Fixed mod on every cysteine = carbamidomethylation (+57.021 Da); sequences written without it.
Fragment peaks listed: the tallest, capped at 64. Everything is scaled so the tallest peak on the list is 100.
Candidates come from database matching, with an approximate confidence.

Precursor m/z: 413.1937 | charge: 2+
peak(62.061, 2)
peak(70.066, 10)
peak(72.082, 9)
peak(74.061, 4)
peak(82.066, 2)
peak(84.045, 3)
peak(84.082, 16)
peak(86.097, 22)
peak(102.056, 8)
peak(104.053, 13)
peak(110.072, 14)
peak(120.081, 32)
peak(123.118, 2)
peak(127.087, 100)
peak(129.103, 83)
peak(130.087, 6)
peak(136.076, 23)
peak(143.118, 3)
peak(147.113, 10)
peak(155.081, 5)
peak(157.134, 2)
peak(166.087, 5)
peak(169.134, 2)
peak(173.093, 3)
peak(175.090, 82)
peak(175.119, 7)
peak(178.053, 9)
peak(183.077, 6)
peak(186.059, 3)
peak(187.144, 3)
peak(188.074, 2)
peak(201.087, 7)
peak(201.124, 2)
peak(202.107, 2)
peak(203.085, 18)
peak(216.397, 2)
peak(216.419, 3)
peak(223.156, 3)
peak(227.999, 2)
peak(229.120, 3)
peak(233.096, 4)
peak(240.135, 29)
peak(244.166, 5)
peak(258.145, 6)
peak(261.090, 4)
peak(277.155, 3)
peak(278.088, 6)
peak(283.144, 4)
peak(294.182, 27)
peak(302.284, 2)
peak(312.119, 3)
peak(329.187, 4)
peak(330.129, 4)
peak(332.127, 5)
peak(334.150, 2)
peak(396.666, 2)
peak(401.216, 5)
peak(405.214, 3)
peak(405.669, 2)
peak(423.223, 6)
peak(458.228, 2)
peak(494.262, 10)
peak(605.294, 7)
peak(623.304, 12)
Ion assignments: 166.087 y1 +F | 294.182 y2 +K | 423.223 y3 +E | 494.262 y4 +A | 623.304 y5 +E | 203.085 b2 +AM | 332.127 b3 +E | 277.155 y2-NH3 | 405.214 y3-H2O | 605.294 y5-H2O | 175.090 a2 | 312.119 internal EAE-H2O | 330.129 internal EAE | 458.228 internal EAEK | 84.045 imm E-H2O | 84.082 imm K-NH3 | 102.056 imm E | 104.053 imm M | 120.081 imm F
Proposed peptide: AMEAEKF, 98%
Calculated monoisotopic mass: 824.3738 Da | Precursor mass error: -1.2 ppm | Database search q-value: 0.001 | From protein: TCTP domain-containing protein (Esi_0134_0028, D7FJI8) | Residues: 171-177 | Precursor neutral mass: 824.373 Da

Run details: Sample species: Ectocarpus siliculosus. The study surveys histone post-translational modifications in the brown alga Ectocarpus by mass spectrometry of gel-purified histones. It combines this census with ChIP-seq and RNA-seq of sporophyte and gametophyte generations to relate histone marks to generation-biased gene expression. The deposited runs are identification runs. Sample conditions: strain: Ec32; material: histones from isolated nuclei; extract: acid-extracted histones, SDS-PAGE gel band, protease digest. Proteolytic enzyme: trypsin. Fragment spectra were generated by HCD and measured on Q Exactive HF-X.